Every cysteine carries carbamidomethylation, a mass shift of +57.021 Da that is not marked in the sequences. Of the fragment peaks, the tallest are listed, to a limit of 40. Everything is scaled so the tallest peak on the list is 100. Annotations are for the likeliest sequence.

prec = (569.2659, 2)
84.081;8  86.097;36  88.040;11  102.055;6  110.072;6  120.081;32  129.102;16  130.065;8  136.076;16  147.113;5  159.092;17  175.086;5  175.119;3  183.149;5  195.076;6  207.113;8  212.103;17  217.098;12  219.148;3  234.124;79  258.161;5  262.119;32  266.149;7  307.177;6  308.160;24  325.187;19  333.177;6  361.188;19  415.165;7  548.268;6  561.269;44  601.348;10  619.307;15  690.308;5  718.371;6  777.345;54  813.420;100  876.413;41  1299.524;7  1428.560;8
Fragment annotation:
ion	m/z
y1 +K	147.113
y3 +GE	333.177
y5 +PM	561.269
y6 +E	690.308
y7 +S	777.345
y8 +V	876.413
b2 +NF	262.119
b3 +V	361.188
y1-H2O	129.102
a2	234.124
int EPMG	415.165
immonium K-NH3	84.081
immonium E	102.055
immonium F	120.081
Likeliest peptide: NFVSEPMGEK
Estimated confidence: 99%
Modifications: none | Molecular formula: C49H76N12O17S | Calculated monoisotopic mass: 1136.5172 Da | Error: +0.0 ppm | Share of listed intensity explained: 49% | Protein: Barrier-to-autointegration factor-like protein (NEMVEDRAFT_v1g167466, A7S7R7) | Position in protein: 10-19 | Measured neutral mass: 1136.517 Da

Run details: Species: Nematostella vectensis. The peptides result from digestion with trypsin. MS used: Q Exactive. Where isotope peaks gave a fragment's charge, it was converted to its singly charged m/z.